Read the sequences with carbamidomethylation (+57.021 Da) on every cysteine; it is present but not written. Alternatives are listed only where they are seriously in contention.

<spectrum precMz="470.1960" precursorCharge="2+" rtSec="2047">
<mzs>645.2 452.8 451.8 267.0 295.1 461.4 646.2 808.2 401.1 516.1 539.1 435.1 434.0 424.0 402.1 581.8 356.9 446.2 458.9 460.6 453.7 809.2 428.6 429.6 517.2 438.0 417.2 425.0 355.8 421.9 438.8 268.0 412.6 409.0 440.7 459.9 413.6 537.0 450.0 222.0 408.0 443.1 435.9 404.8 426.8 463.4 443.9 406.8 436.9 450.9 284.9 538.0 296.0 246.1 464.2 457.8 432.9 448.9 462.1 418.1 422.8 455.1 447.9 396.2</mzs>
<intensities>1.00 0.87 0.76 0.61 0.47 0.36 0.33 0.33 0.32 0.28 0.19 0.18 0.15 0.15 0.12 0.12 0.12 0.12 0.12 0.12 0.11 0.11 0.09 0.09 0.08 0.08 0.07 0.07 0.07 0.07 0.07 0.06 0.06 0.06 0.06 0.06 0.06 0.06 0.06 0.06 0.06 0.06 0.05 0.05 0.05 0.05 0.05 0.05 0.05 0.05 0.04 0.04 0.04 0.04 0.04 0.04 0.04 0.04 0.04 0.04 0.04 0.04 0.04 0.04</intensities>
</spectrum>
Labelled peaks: a2 (267.0); b2 (295.1); y3 (401.1); b3 (424.0); precursor-H2O(2+) (461.4); y4 (516.1); y4 isotope (517.2); b4 (539.1); y5 (645.2); y5 isotope (646.2); y6 (808.2); y6 isotope (809.2)
Best candidate: MYEDPER [95%]
Molecular formula: C39H58N10O15S; Theoretical neutral mass: 938.3804 Da; Precursor mass error: -3.1 ppm; Share of listed intensity explained: 46%; Cleavages seen: 4 of 6; Observed mass: 938.377 Da; Order not fixed by the main ion series: P5-R7

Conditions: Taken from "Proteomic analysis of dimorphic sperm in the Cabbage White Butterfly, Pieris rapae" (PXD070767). Sample origin: Pieris rapae rapae. Recorded for this sample: health: wild-caught adult male. Protease for the digest: trypsin. Fragmentation was carried out by CID, with Orbitrap Fusion Lumos as the instrument. Fragment masses are of low resolution, good to about 0.5 m/z.